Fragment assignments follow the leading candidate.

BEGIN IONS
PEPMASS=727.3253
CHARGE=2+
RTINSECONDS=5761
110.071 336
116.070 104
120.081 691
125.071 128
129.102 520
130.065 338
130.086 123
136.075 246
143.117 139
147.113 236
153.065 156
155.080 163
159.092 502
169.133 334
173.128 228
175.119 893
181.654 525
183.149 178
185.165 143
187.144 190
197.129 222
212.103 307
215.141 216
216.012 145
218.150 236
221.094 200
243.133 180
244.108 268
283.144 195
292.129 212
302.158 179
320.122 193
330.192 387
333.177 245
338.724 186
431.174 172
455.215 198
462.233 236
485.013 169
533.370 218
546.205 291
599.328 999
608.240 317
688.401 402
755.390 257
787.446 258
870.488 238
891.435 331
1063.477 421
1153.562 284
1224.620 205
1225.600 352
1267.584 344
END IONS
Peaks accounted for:
147.113,y1+
333.177,y3+
608.240,y5+
891.435,y8+
1063.477,y10+
1267.584,y12+
244.108,b2+
129.102,y1-H2O+
130.086,y1-NH3+
431.174,y4-NH3+
120.081,imm(F)
159.092,imm(W)
Best candidate: WGFGDLAVC(cam)DGEK 99%
Molecular formula: C64H92N16O21S | Monoisotopic mass: 1452.6344 Da | Explained intensity: 27% | Backbone bonds with an ion: 7 of 12 | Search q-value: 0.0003 | Source protein: Secreted protein (Rv0061c, I6X8E6) | Taxon: Mycobacterium tuberculosis | Precursor neutral mass: 1452.636 Da | Stretches of unproven order: G4-D5, L6-V8, C9-D10, G11-E12

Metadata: Sample: Mycobacterium tuberculosis H37Rv. The enzyme used for digestion was trypsin. Analysis was carried out on Orbitrap Eclipse.